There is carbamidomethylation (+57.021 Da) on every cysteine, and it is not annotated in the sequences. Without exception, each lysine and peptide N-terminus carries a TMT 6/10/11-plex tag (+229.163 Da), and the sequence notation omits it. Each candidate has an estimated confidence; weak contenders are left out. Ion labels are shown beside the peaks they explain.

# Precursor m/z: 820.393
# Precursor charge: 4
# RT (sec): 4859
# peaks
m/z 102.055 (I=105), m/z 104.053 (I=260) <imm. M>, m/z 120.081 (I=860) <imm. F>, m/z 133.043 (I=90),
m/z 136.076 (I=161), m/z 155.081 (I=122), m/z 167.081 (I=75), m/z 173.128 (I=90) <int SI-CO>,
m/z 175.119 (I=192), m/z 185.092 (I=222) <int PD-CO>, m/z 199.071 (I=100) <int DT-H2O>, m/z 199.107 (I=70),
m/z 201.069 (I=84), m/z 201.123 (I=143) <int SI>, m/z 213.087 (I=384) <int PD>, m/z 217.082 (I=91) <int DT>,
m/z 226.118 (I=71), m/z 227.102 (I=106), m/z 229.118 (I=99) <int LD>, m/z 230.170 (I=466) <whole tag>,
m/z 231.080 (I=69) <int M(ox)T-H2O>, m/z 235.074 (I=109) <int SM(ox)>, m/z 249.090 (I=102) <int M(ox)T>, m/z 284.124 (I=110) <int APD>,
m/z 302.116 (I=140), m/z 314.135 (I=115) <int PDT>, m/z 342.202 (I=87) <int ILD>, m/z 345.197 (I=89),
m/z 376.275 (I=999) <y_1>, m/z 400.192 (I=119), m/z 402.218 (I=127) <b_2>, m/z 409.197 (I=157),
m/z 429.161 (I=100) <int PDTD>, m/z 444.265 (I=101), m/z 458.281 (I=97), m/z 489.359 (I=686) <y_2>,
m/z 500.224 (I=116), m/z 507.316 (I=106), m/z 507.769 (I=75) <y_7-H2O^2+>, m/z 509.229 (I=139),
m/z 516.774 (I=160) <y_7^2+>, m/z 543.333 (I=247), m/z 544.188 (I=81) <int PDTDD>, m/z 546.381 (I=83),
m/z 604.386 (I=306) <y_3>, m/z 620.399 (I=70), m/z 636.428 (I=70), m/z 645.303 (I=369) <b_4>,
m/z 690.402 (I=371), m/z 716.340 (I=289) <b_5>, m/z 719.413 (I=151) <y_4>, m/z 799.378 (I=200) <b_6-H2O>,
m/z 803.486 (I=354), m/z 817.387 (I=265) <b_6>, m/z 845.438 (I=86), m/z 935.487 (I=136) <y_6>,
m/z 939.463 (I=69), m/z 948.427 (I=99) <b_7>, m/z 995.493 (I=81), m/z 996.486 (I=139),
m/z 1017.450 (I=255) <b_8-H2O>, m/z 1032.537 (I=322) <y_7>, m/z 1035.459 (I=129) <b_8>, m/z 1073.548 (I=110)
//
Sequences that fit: {"GDQDATMSILDISM(ox)M(ox)TGFAPDTDDLK": "high"}
PTMs: oxidation on M14 and oxidation on M15
Formula: C132[13C]8H226N30[15N]2O51S3
Theoretical neutral mass: 3277.5446 Da
Matched intensity: 68%
Cleavages seen: 12 of 25
From protein: Complement C3 (C3, P01024)
Position in protein: 1394-1419

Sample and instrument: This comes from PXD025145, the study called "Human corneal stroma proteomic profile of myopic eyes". The biological material was derived from Homo sapiens. The sample: run type: fraction series; material: corneal stroma tissue (surgical lenticule); clinical group: myopia; tmt channels: low myopia (3 pools) and high myopia (3 pools); fraction: fraction 5. Proteins were proteolysed with trypsin. How were the spectra acquired? On Q Exactive, using HCD.